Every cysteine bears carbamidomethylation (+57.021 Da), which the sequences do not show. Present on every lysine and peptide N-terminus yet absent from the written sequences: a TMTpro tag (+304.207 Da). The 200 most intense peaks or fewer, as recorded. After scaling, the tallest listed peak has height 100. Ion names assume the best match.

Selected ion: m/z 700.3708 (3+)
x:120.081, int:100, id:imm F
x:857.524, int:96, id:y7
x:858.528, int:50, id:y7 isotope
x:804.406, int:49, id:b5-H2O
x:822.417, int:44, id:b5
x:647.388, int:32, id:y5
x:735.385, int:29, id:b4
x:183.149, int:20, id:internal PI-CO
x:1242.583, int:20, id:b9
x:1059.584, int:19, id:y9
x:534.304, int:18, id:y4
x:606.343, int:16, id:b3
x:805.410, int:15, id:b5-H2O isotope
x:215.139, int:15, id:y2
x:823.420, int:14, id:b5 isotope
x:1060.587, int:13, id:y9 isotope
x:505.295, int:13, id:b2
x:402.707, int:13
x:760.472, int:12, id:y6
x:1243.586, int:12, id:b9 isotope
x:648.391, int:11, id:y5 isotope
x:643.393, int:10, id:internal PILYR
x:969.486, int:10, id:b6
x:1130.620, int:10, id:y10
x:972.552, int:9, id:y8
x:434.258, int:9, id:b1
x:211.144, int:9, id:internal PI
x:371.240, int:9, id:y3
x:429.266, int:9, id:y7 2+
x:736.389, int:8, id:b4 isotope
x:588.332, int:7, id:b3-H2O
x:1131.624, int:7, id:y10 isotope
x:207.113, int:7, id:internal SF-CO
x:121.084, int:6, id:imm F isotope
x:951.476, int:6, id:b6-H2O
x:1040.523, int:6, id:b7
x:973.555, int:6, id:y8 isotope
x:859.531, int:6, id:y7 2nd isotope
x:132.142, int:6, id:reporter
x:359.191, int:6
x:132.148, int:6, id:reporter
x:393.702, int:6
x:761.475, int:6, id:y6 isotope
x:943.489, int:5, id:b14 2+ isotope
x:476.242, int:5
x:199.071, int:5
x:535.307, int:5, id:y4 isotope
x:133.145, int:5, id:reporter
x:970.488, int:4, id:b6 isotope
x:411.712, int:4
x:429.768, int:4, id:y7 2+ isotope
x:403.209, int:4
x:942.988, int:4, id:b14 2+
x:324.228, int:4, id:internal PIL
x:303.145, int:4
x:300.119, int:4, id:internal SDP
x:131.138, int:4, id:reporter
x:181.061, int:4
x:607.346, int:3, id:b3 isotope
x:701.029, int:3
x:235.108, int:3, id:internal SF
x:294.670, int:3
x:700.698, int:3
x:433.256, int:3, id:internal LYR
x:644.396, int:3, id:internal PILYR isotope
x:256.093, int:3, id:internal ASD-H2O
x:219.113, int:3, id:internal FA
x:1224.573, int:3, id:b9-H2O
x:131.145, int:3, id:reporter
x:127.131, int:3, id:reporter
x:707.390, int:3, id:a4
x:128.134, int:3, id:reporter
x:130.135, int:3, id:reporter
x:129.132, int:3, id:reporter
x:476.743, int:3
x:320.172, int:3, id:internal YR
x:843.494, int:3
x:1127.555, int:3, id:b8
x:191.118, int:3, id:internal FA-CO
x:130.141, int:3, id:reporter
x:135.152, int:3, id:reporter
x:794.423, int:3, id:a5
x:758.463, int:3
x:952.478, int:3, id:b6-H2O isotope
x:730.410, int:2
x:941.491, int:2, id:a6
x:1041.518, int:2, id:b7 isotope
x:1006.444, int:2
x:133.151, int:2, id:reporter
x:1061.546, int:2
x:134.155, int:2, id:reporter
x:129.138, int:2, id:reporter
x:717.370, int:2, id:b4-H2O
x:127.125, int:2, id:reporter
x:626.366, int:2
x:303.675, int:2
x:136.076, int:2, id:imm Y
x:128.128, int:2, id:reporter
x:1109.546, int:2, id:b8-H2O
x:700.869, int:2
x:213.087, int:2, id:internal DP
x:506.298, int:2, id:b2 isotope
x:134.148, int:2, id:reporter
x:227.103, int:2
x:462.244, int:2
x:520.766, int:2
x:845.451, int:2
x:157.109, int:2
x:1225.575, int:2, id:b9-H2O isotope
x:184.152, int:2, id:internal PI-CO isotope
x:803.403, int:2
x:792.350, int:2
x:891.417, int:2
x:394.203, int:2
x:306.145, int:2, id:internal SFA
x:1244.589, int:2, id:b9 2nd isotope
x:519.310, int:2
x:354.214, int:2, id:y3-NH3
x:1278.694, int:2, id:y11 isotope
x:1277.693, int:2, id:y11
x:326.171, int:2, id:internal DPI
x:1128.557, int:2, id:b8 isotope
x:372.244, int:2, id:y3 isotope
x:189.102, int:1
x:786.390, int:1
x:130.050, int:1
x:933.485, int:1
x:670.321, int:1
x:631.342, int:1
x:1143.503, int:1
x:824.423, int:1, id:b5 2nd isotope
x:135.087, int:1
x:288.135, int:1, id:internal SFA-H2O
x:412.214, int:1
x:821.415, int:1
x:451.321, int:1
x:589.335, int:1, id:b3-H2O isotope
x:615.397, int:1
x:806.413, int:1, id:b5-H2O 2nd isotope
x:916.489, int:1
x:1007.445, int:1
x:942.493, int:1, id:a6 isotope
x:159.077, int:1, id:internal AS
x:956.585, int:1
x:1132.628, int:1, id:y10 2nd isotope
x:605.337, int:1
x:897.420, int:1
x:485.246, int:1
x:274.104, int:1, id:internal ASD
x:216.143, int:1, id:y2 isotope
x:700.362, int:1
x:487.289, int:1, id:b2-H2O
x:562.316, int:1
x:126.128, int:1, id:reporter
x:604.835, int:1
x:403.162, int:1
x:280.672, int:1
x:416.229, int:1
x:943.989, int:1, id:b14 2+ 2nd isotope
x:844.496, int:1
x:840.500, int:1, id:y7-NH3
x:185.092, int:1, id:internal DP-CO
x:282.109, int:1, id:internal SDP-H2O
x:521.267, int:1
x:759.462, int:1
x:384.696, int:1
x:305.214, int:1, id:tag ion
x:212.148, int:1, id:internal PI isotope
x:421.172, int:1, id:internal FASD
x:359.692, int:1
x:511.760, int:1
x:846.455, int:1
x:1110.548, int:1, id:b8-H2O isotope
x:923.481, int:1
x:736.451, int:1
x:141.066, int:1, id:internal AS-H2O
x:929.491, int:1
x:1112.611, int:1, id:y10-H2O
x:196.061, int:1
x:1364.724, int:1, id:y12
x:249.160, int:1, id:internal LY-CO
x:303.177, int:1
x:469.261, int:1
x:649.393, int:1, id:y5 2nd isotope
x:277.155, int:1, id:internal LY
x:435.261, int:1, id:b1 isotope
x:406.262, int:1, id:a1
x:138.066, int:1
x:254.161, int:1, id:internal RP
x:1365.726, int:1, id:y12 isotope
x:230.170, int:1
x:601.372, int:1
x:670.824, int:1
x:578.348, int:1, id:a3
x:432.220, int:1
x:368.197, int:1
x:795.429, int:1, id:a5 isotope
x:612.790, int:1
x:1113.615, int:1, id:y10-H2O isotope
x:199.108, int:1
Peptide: EATESFASDPILYRPV
Chance of being right: 0.99
Alternatives: none
Theoretical neutral mass: 2098.0907 Da
Explained intensity: 86%
Protein match: Pyruvate kinase PKM (Pkm, P52480)
Protein's organism: Mus musculus
Observed mass: 2098.091 Da
Residues whose order the peaks leave open: P15-V16

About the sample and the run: In terms of species, the sample is from Mus musculus. Conditions of this sample: extract: streptavidin-enriched biotinylated proteins; fraction: fraction 4. Enzyme: trypsin. Dissociation method: HCD.